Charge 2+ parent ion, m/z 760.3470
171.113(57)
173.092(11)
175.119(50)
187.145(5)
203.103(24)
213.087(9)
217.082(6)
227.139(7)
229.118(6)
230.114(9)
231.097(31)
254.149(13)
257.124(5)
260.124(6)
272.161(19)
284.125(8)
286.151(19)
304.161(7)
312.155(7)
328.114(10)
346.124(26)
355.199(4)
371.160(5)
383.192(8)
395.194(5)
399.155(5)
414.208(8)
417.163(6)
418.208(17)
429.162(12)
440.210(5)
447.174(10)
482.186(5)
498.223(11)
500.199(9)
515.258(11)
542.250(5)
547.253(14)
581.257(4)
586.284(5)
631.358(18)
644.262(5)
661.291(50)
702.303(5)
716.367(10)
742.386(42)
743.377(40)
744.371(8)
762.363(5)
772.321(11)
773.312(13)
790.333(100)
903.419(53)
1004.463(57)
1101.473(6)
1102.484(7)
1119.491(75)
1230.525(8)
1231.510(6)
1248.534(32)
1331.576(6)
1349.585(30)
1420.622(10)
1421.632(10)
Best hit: VATEDTIENENER (near certain, 99%)
Elemental formula: C60H98N18O28
Calculated monoisotopic mass: 1518.6798 Da
Share of listed intensity explained: 76%
Bonds covered: 12 of 12
Source protein: BET1 homolog (732930, Q1HQ33)
Precursor neutral mass: 1518.679 Da
Order not fixed by the main ion series: none
Ions assigned: {"y6": 790.333, "y9": 1119.491, "y8": 1004.463, "b2": 171.113, "y7": 903.419, "y5": 661.291, "y1": 175.119, "y10": 1248.534, "int TE": 231.097, "y11": 1349.585, "int TED": 346.124, "int TE-CO": 203.103, "b3": 272.161, "y2-H2O": 286.151, "y3": 418.208, "y4": 547.253, "b3-H2O": 254.149, "y6-NH3": 773.312, "b5-H2O": 498.223, "int AT": 173.092, "y6-H2O": 772.321, "y12 iso1": 1421.632, "int TED-H2O": 328.114, "y12": 1420.622, "int TEDT": 447.174, "int TE-H2O": 213.087, "b4-H2O": 383.192, "y10-H2O": 1230.525, "b10": 1102.484, "y2": 304.161, "int ATED": 417.163, "y10-NH3": 1231.510, "y9-H2O": 1101.473, "int DT": 217.082, "y11-H2O": 1331.576, "y5-NH3": 644.262, "y12-NH3++": 702.303}

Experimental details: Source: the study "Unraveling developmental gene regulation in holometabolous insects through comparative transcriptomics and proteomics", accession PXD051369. The material is from Bombyx mori. Sample details: material: whole animal; time: egg, freshly laid (white); stage: egg. The protease used was trypsin. Instrument and fragmentation method: Orbitrap Exploris 480, HCD.